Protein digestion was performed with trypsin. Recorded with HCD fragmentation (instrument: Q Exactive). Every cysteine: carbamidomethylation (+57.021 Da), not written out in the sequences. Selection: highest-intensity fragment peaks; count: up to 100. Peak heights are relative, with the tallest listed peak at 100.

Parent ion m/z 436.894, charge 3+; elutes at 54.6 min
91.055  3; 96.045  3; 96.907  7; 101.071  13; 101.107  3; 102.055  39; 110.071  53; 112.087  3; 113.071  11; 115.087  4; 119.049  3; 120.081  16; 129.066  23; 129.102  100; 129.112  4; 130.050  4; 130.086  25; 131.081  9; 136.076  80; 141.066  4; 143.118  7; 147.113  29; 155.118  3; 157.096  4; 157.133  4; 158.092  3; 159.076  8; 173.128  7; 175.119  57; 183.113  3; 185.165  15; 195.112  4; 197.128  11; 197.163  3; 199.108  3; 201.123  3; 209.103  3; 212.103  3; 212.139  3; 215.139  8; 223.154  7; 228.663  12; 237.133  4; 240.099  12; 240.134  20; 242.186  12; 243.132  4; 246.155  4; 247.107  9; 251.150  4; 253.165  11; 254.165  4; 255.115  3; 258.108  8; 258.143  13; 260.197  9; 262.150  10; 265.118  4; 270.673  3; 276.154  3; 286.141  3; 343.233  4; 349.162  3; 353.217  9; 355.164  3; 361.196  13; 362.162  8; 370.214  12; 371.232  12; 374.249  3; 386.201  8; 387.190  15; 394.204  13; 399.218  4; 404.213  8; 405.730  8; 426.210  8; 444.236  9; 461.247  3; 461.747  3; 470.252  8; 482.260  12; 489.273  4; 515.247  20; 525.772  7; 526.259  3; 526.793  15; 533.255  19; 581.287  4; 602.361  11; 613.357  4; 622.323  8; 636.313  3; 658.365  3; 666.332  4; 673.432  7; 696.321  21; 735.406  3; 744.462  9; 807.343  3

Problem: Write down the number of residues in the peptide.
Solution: Its length is 10 residues.

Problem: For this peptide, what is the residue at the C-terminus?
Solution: Lysine, i.e. K.

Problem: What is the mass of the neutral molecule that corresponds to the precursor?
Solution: 1307.660 Da; that is (m/z − 1.00728) times 3.

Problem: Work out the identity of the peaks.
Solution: 147.11 -> y1; 276.15 -> y2; 404.21 -> y3; 533.26 -> y4; 696.32 -> y5; 242.19 -> b2; 371.23 -> b3; 613.36 -> b5; 129.10 -> y1-H2O; 130.09 -> y1-NH3; 258.14 -> y2-H2O; 386.20 -> y3-H2O; 387.19 -> y3-NH3; 515.25 -> y4-H2O; 807.34 -> y6-H2O; 353.22 -> b3-H2O; 444.24 -> b7-H2O++; 343.23 -> a3; 101.07 -> Q immonium; 101.11 -> K immonium; 102.06 -> E immonium; 136.08 -> Y immonium

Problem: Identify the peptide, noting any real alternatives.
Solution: LKEIEYEQEK (prob. 99%)

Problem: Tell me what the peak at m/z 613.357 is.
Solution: mz=613.357; ion=b5; description=the first 5 residues (LKEIE), charge 1+

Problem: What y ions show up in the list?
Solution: y1, y2, y3, y4 and y5.

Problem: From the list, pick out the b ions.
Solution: b2, b3 and b5.

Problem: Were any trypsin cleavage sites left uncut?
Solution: 1 in total, after K2.